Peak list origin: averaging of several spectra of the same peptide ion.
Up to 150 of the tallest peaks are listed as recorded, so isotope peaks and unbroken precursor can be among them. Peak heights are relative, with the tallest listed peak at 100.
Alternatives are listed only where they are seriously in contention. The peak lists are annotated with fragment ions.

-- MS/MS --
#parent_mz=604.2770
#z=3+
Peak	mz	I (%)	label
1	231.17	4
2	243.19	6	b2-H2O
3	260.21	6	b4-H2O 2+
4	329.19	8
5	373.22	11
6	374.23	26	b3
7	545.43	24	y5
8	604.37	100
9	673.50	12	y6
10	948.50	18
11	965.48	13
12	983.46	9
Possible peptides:
  MEIYENENDQVEAVK, tentative

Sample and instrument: The sample material stems from Escherichia coli. Peptide fragmentation: HCD. MS2 resolution: low (0.5 m/z tolerance).